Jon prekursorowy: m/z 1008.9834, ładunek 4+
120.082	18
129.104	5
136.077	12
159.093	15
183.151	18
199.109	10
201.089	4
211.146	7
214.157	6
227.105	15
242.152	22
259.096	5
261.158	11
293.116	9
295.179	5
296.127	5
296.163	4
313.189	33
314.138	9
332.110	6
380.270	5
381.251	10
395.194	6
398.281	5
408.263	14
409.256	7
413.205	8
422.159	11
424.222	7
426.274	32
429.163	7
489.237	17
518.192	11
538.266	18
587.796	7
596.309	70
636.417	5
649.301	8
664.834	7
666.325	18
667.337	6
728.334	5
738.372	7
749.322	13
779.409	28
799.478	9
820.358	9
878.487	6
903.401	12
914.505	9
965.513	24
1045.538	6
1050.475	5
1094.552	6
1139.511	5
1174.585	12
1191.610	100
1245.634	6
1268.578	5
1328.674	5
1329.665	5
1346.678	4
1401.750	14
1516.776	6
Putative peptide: QLAIPLYDMEATFAEYEEWSEDPIPESVIQNYNK
How sure: 0.99
Modified residues: none; Elemental formula: C183H266N40O61S; Precursor error: +9.5 ppm; Bond coverage: 21 of 33; Measured neutral mass: 4031.904 Da
What each peak is: 120.08: imm. F; 129.10: y1-H2O; 136.08: imm. Y; 159.09: imm. W; 183.15: internal IP-CO; 199.11: internal PE-CO; 201.09: internal EA; 211.15: internal IP; 214.16: a2; 227.11: internal PE; 242.15: b2; 259.10: internal EE; 261.16: y2; 293.12: internal EY; 295.18: b3-H2O; 296.13: internal PES-H2O; 296.16: b3-NH3; 313.19: b3; 314.14: internal PES; 332.11: internal SED; 398.28: a4; 408.26: b4-H2O; 413.21: internal PESV; 422.16: internal EYE; 424.22: y3; 426.27: b4; 429.16: internal SEDP; 489.24: internal PLYD; 518.19: internal WSED; 538.27: y4; 587.80: y10-NH3++; 596.31: y10++; 636.42: b6; 649.30: y5-NH3; 666.33: y5; 749.32: internal PLYDME; 779.41: y6; 799.48: b7; 878.49: y7; 914.51: b8; 965.51: y8; 1045.54: b9; 1094.55: y9; 1174.59: b10; 1191.61: y10; 1245.63: b11; 1328.67: b12-H2O; 1346.68: b12; 1401.75: y12; 1516.78: y13

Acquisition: Sample: Homo sapiens. The protease used was trypsin. Dissociation method: HCD.